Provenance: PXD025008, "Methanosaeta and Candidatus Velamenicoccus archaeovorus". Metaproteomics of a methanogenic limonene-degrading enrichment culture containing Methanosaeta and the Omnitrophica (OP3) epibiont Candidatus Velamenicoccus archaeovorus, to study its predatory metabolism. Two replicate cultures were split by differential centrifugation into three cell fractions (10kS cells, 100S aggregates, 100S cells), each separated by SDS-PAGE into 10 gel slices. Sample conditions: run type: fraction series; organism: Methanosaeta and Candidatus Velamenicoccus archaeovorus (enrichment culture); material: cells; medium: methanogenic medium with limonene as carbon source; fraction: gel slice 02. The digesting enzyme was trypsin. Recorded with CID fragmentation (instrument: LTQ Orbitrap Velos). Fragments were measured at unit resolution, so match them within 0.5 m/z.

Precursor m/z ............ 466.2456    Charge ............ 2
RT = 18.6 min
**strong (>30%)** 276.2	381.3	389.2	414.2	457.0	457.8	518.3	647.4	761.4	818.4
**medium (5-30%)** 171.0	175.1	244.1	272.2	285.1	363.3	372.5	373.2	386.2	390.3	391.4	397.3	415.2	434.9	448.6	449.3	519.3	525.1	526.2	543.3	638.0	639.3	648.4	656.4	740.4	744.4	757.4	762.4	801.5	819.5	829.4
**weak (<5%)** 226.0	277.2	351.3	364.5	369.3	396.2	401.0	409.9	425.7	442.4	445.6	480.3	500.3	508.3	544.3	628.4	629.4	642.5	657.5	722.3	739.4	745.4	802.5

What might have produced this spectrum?
LGNEEITR
Conf.: high, 99%

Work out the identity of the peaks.
* 171.0 = b2
* 175.1 = y1
* 276.2 = y2
* 285.1 = b3
* 381.3 = y6++
* 386.2 = a4
* 389.2 = y3
* 390.3 = y3 isotope
* 396.2 = b4-H2O
* 397.3 = b4-NH3
* 414.2 = b4
* 415.2 = b4 isotope
* 457.0 = p-H2O++
* 500.3 = y4-H2O
* 518.3 = y4
* 519.3 = y4 isotope
* 526.2 = b5-NH3
* 543.3 = b5
* 544.3 = b5 isotope
* 639.3 = b6-NH3
* 647.4 = y5
* 648.4 = y5 isotope
* 656.4 = b6
* 657.5 = b6 isotope
* 739.4 = b7-H2O
* 740.4 = b7-NH3
* 744.4 = y6-NH3
* 745.4 = y6-NH3 isotope
* 757.4 = b7
* 761.4 = y6
* 762.4 = y6 isotope
* 801.5 = y7-NH3
* 802.5 = y7-NH3 isotope
* 818.4 = y7
* 819.5 = y7 isotope

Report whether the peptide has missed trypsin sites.
Zero missed sites.

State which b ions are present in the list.
b2, b3, b4, b5, b6 and b7.